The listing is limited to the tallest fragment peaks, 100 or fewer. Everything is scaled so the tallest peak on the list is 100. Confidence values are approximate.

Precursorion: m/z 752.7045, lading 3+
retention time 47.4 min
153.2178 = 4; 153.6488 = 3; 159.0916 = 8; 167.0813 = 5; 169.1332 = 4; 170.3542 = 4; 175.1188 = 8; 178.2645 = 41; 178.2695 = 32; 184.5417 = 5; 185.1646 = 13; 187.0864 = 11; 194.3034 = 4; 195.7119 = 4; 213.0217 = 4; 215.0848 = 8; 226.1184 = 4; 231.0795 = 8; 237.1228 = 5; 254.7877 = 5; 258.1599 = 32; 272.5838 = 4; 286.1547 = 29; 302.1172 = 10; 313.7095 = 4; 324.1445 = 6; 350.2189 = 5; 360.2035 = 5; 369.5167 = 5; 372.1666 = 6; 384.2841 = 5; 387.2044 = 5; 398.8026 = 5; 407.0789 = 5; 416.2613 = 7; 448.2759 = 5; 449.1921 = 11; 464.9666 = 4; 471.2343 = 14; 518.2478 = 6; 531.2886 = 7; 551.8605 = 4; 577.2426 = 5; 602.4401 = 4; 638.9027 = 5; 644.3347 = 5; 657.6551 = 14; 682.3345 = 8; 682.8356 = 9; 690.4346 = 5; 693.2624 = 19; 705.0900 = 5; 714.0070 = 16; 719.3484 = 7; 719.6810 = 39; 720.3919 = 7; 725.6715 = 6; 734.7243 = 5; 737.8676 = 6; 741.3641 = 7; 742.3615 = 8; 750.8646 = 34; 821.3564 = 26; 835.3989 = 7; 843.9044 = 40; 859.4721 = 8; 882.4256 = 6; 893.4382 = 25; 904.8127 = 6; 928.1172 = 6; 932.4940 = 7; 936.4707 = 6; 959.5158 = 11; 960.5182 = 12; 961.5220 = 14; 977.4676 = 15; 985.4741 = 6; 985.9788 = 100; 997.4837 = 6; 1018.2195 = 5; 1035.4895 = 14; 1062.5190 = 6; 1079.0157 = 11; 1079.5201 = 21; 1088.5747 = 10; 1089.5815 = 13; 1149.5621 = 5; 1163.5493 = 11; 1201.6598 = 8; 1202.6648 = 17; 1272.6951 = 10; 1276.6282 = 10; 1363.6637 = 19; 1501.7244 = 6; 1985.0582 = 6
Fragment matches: y1 = 175.1188 | y3 = 449.1921 | y5 = 693.2624 | y6 = 821.3564 | y8 = 1035.4895 | y8 2+ = 518.2478 | y9 = 1163.5493 | y10 = 1276.6282 | y11 = 1363.6637 | y11 2+ = 682.3345 | y12 2+ = 750.8646 | y13 2+ = 843.9044 | y16 2+ = 985.9788 | y16 3+ = 657.6551 | y17 2+ = 1079.0157 | y17 3+ = 719.6810 | b2 = 286.1547 | b4 = 471.2343 | b7 = 893.4382 | y16-NH3 2+ = 977.4676 | a2 = 258.1599 | internal-WH = 324.1445 | internal-WGQ = 372.1666 | immonium W = 159.0916 | y11 2+ isotope = 682.8356 | y17 2+ isotope = 1079.5201
ID: VWGQVWHSIQTLKEDC(+57.02)NR
Posterior probability: 0.99
Competing matches: none found
Modifications: carbamidomethylation on C16; Precursor error: +0.5 ppm; Intensity explained: 51%; Backbone bonds with an ion: 13 of 17; Measured neutral mass: 2255.092 Da; Order not shown by the fragments: G3-Q4, T11-L12, E14-D15, C16-N17

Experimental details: The specimen is from Homo sapiens. The sample: material: recombinant IKKbeta with IkBalpha peptide. The peptides come from proteins digested with trypsin. Note that the instrument was Orbitrap Fusion Lumos.